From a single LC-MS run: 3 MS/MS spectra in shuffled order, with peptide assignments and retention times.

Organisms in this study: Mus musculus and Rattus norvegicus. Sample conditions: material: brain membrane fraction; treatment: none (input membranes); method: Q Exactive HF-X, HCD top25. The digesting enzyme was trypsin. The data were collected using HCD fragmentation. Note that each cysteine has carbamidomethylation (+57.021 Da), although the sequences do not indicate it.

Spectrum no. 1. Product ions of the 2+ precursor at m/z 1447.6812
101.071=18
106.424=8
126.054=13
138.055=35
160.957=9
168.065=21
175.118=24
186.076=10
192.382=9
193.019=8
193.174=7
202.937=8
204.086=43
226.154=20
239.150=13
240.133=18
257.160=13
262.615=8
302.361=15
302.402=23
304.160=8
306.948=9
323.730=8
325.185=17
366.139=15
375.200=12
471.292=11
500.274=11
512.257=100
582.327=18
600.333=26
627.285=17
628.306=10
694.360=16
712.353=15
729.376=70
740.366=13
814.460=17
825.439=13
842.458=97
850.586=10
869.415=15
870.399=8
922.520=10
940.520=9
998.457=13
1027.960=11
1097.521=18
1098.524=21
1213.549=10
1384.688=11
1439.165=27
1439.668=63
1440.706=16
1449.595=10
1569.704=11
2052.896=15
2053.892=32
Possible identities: {"LTQKEEIPEEELNEDVEEIDHAER": "confident"}
Interpreted peaks: 101.071 = imm Q; 175.118 = y1; 257.160 = int(QK); 304.160 = y2; 325.185 = b3-18; 375.200 = y3; 471.292 = b4; 500.274 = int(KEEI); 512.257 = y4; 582.327 = b5-18; 600.333 = b5; 627.285 = y5; 712.353 = b6-17; 729.376 = b6; 740.366 = y6; 814.460 = a7; 825.439 = b7-17; 842.458 = b7; 869.415 = y7; 998.457 = y8; 1097.521 = y9; 1098.524 = y9 13C; 1439.165 = precursor-17(2+); 1439.668 = precursor-17(2+) 13C; 2052.896 = y17; 2053.892 = y17 13C
Eluted at 99.1 min

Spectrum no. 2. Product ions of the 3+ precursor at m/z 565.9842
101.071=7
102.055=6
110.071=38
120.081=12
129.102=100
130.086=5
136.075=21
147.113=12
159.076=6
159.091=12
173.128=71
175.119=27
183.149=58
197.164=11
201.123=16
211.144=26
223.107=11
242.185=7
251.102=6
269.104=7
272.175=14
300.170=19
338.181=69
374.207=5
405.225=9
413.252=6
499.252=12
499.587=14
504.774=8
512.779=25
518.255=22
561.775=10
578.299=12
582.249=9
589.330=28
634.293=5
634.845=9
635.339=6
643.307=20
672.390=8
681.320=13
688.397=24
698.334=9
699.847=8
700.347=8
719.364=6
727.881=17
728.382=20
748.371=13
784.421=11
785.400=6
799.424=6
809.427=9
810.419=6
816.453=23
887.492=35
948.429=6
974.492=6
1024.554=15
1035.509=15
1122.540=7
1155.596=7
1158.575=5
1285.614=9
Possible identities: {"KLWLMHAQVATIER": "confident"}
Interpreted peaks: 101.071 = imm Q; 102.055 = imm E; 110.071 = imm H; 159.091 = imm W; 175.119 = y1; 242.185 = b2; 405.225 = b6(2+); 413.252 = int(LWL); 504.774 = b8(2+); 512.779 = y9(2+); 578.299 = y10(2+); 589.330 = y5; 634.845 = y11(2+); 635.339 = y11(2+) 13C; 672.390 = b5; 688.397 = y6; 719.364 = y12-17(2+); 727.881 = y12(2+); 728.382 = y12(2+) 13C; 784.421 = y13(2+); 799.424 = y7-17; 816.453 = y7; 887.492 = y8; 1024.554 = y9; 1155.596 = y10
Eluted at 79.6 min

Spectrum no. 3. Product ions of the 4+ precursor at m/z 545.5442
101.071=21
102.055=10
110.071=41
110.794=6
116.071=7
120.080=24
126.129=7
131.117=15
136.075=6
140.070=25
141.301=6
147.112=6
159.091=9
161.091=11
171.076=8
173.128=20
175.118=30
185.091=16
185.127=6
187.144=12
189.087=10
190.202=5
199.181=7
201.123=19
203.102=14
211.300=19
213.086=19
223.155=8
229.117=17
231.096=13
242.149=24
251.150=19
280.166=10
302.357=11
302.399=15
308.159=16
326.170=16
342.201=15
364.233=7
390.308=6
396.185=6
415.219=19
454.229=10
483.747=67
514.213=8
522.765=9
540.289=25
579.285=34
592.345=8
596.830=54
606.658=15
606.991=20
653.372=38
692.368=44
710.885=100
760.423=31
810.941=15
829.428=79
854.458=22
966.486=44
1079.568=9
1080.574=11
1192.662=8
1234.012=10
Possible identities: {"ETLQSTVDILLHHIFQER": "confident"}
Interpreted peaks: 101.071 = imm Q; 102.055 = a1; 110.071 = imm H; 120.080 = imm F; 161.091 = int(ST-28); 171.076 = int(ST-18); 173.128 = int(TV-28); 175.118 = y1; 189.087 = int(ST); 201.123 = int(TV); 203.102 = a2; 213.086 = b2-18; 223.155 = int(LH-28); 229.117 = int(DI); 231.096 = b2; 242.149 = int(LQ); 251.150 = int(LH); 326.170 = b3-18; 342.201 = int(DIL); 364.233 = int(LLH); 415.219 = y6(2+); 454.229 = b4-18; 483.747 = y7(2+); 540.289 = y8(2+); 579.285 = y4; 596.830 = y9(2+); 653.372 = y10(2+); 692.368 = y5; 710.885 = y11(2+); 760.423 = y12(2+); 810.941 = y13(2+); 829.428 = y6; 854.458 = y14(2+); 966.486 = y7; 1079.568 = y8; 1080.574 = y8 13C; 1192.662 = y9
Eluted at 141.7 min